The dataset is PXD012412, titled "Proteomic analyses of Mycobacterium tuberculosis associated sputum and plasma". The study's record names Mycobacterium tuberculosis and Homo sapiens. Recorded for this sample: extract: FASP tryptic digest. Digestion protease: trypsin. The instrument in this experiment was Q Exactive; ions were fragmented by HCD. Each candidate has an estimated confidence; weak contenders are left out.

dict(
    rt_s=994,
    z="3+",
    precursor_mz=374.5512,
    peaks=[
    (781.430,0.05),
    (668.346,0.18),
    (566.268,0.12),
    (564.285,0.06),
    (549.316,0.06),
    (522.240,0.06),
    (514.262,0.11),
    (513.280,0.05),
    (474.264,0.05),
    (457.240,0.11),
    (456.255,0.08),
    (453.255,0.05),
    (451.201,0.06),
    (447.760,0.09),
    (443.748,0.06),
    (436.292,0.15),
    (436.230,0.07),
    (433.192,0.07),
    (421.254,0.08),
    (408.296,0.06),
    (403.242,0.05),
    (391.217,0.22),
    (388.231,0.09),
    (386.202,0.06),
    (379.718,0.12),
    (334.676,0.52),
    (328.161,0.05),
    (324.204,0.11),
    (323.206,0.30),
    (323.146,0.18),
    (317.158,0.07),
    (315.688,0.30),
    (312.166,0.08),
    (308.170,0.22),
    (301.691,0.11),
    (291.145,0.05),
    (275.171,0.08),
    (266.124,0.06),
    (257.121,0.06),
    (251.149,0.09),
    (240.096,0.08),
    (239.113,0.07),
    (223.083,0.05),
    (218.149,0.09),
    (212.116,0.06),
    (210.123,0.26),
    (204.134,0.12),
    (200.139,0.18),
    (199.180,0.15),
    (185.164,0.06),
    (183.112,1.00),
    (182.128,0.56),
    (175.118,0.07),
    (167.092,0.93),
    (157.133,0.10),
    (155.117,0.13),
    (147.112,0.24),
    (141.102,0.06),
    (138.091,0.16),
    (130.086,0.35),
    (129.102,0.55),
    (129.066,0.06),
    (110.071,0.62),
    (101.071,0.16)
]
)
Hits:
1) QVLLH(+57.02)QQAK: 75%
Measured neutral mass: 1120.632 Da
Matched peaks: 147.11 y1, 218.15 y2, 474.26 y4, 668.35 y5, 334.68 y5++, 781.43 y6, 391.22 y6++, 447.76 y7++, 129.10 y1-H2O, 130.09 y1-NH3, 456.26 y4-H2O, 457.24 y4-NH3, 210.12 b2-H2O, 323.21 b3-H2O, 436.29 b4-H2O, 315.69 b5-H2O++, 379.72 b6-H2O++, 443.75 b7-H2O++, 101.07 a1, 200.14 a2, 328.16 int(QQA), 421.25 int(LLH(+57.02)), 436.23 int(LH(+57.02)Q), 451.20 int(H(+57.02)QQ), 522.24 int(H(+57.02)QQA), 549.32 int(LLH(+57.02)Q), 564.29 int(LH(+57.02)QQ), 110.07 H immonium